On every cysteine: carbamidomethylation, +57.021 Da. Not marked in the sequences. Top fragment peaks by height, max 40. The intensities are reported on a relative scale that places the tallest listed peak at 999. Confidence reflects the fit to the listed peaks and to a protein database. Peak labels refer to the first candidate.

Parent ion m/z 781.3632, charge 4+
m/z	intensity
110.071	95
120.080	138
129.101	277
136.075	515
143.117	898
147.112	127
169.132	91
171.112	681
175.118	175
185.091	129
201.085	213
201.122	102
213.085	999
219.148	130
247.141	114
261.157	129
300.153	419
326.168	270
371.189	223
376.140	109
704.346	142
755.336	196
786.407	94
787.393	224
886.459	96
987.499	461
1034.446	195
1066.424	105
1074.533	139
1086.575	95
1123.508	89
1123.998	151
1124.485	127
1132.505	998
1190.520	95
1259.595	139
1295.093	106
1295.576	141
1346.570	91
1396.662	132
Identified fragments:
175.118,y1
704.346,y6
987.499,y9
1074.533,y10
1259.595,y12
1396.662,y13
1034.446,y18(2+)
1132.505,y20(2+)
755.336,y20(3+)
1295.093,y23(2+)
171.112,b2
300.153,b3
371.189,b4
1123.508,y20-18(2+)
1123.998,y20-17(2+)
143.117,a2
185.091,SP internal
201.085,EA internal
213.085,PD internal
326.168,PDI internal
110.071,H immonium
136.075,Y immonium
Suggested sequence: AVEAYPDIPVCMHQDHGQSPSVCQGAIR (prob. 90%)
Modified residues: only the fixed ones | Theoretical neutral mass: 3121.4168 Da | Mass error: +2.2 ppm | Intensity explained: 76% | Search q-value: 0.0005 | Measured neutral mass: 3121.424 Da | Order not shown by the fragments: A1-V2, P6-I8, P9-V10, C11-D15, G17-Q18, P20-V22, C23-I27

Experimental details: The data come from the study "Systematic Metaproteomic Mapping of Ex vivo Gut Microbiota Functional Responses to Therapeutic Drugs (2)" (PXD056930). The sample: organism: human gut metagenome; material: feces (ex vivo cultured gut microbiota). Protein digestion was performed with trypsin. Fragmentation by HCD; spectra measured on Orbitrap Exploris 480.